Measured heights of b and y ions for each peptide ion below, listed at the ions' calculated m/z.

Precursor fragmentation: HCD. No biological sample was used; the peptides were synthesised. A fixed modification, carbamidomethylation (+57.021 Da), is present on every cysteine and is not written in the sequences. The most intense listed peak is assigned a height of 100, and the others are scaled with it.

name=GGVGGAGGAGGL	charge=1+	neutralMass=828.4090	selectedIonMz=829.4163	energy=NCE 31
#mass | height | Ion
132.1019 | 2 | y1
246.1448 | 10 | y3
271.1401 | 5 | b4
317.1819 | 6 | y4
374.2034 | 9 | y5
399.1987 | 24 | b6
431.2249 | 83 | y6
456.2201 | 20 | b7
502.2620 | 32 | y7
513.2416 | 33 | b8
559.2834 | 31 | y8
584.2787 | 100 | b9
616.3049 | 25 | y9
641.3002 | 47 | b10
698.3217 | 48 | b11

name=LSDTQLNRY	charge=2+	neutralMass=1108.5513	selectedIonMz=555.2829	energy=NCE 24
#mass | height | Ion
182.0812 | 71 | y1
201.1234 | 53 | b2
316.1503 | 18 | b3
338.1823 | 18 | y2
417.1980 | 18 | b4
452.2252 | 53 | y3
455.2249 | 18 | y7 2+
464.7460 | 35 | b8 2+
498.7409 | 12 | y8 2+
545.2566 | 24 | b5
565.3093 | 76 | y4
658.3406 | 18 | b6
693.3679 | 47 | y5
794.4155 | 41 | y6
909.4424 | 100 | y7
996.4745 | 82 | y8

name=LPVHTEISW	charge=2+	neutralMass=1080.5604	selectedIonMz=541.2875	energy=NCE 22
#mass | height | Ion
205.0972 | 80 | y1
211.1441 | 1 | b2
292.1292 | 92 | y2
339.1845 | 1 | b6 2+
395.7265 | 2 | b7 2+
405.2133 | 4 | y3
439.2425 | 11 | b8 2+
447.2714 | 4 | b4
484.7455 | 10 | y8 2+
548.3191 | 2 | b5
635.3035 | 1 | y5
677.3617 | 21 | b6
790.4457 | 86 | b7
871.4308 | 5 | y7
877.4778 | 100 | b8
968.4836 | 9 | y8

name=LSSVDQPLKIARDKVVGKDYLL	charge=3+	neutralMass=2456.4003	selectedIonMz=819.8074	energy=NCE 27
#mass | height | Ion
132.1019 | 8 | y1
201.1234 | 23 | b2
245.1860 | 18 | y2
502.2508 | 10 | b5
630.3093 | 8 | b6
708.3926 | 8 | y6
712.3988 | 8 | b13 2+
745.4405 | 10 | y13 2+
776.4463 | 100 | b14 2+
825.9805 | 8 | b15 2+
875.5147 | 8 | b16 2+
906.5295 | 8 | y8
914.5564 | 51 | y16 2+
968.0729 | 10 | b18 2+
978.5857 | 31 | y17 2+
1025.5864 | 18 | b19 2+
1036.0991 | 46 | y18 2+
1085.6333 | 13 | y19 2+
1107.1180 | 36 | b20 2+
1129.1494 | 31 | y20 2+
1163.6600 | 10 | b21 2+
1172.6654 | 28 | y21 2+

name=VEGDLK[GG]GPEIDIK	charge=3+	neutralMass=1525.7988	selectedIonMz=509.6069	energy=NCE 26
#mass | height | Ion
147.1128 | 11 | y1
229.1183 | 55 | b2
260.1969 | 49 | y2
286.1397 | 4 | b3
357.7053 | 14 | y6 2+
375.2238 | 8 | y3
378.6980 | 9 | b6 2+
386.2160 | 10 | y7 2+
401.1667 | 8 | b4
407.2087 | 4 | b7 2+
488.3079 | 10 | y4
507.2849 | 23 | y8 2+
514.2507 | 11 | b5
520.2563 | 3 | b9 2+
563.8270 | 20 | y9 2+
617.3505 | 7 | y5
621.3405 | 14 | y10 2+
634.3119 | 10 | b11 2+
649.8512 | 81 | y11 2+
714.3724 | 62 | y12 2+
756.3887 | 8 | b6
771.4247 | 100 | y7
813.4101 | 8 | b7
1013.5626 | 7 | y8
1039.5055 | 9 | b9
1152.5895 | 3 | b10

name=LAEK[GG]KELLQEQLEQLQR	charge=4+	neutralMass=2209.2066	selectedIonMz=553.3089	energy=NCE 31
#mass | height | Ion
175.1190 | 16 | y1
185.1284 | 19 | b2
208.6344 | 4 | y3 2+
272.6637 | 3 | y4 2+
303.1775 | 36 | y2
314.1711 | 5 | b3
389.8959 | 3 | b9 3+
416.2616 | 49 | y3
432.9101 | 6 | b10 3+
520.3110 | 10 | b8 2+
544.3202 | 100 | y4
556.3090 | 8 | b4
584.3402 | 28 | b9 2+
648.8615 | 42 | b10 2+
673.3628 | 68 | y5
699.3910 | 4 | y11 2+
712.8908 | 57 | b11 2+
769.4329 | 26 | b12 2+
786.4468 | 28 | y6
813.4465 | 6 | b6
833.9542 | 8 | b13 2+
914.5054 | 3 | y7
926.5306 | 15 | b7
1039.6146 | 14 | b8
1167.6732 | 4 | b9